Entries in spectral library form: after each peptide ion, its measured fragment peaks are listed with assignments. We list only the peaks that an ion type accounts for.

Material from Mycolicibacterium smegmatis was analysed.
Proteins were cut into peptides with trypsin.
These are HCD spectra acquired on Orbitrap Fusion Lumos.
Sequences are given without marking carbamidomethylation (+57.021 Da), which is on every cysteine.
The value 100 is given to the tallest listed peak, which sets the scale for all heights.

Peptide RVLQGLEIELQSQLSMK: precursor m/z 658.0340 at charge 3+
215.14 6 internal LE-CO
242.15 7 internal LQ
243.13 14 internal LE
278.15 10 y2
300.16 7 internal GLE
334.21 6 b6++
365.18 23 y3
478.27 12 y4
519.80 19 b9++
554.34 19 b5
667.42 22 b6
693.36 42 y6
768.47 8 a7
796.46 100 b7
803.41 7 y7-H2O
804.39 16 y7-NH3
821.41 30 y7
909.55 24 b8
934.50 29 y8
1038.59 51 b9
1046.52 7 y9-NH3
1063.54 16 y9
1151.67 10 b10
How sure: 99%

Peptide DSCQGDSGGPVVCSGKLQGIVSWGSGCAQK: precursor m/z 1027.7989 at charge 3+
202.08 17 internal SGG
248.07 9 internal SC
289.10 42 internal CQ
345.09 45 b3-H2O
346.21 14 y3
363.10 20 b3
433.18 15 internal CSGK
461.14 17 internal CQGD
491.15 16 b4
506.24 15 y4
548.18 17 b5
563.26 22 y5
650.29 16 y6
663.20 16 b6
707.31 86 y7
864.28 10 b9
893.39 38 y8
961.96 40 y18++
980.42 100 y9
1011.49 20 y19++
1079.49 73 y10
1109.55 17 y21++
1138.06 16 y22++
1166.58 31 y23++
1249.59 50 y12
1296.11 28 y26++
1360.64 19 y13-NH3
1377.65 11 y13
1378.65 13 y13 M+1
1490.73 17 y14
1922.90 10 y18
How sure: 99%